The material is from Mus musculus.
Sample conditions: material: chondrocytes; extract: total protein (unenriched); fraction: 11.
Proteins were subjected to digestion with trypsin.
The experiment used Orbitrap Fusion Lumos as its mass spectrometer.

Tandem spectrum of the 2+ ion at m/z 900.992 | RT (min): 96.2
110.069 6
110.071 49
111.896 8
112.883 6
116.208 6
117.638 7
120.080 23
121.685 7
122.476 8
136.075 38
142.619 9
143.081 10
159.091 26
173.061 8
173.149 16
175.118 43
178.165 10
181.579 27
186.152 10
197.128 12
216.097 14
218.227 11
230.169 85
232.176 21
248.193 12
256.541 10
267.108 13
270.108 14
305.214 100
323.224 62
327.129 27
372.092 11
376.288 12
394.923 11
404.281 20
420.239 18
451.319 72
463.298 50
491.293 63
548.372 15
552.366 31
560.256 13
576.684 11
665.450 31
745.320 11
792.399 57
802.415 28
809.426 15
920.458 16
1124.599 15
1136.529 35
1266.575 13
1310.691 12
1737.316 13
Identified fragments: 305.214 intact tag | 451.319 y(1) | 491.293 b(1) | 792.399 b(3) | 463.298 a(1) | 1136.529 b(6) | 665.450 y(3) | 552.366 y(2) | 159.091 W immonium | 920.458 b(4) | 1124.599 y(7) | 1310.691 y(8)
Leading candidate: [TMTpro]-WWDQTDLTK[TMTpro]
Confidence: 99%
Alternatives: none found
Mods: a TMTpro tag on the N-terminus and a TMTpro tag on K9; Monoisotopic mass: 1799.9703 Da; Bond coverage: 7 of 8; Taxon: Mus musculus; Residues the ladder does not order: T5-D6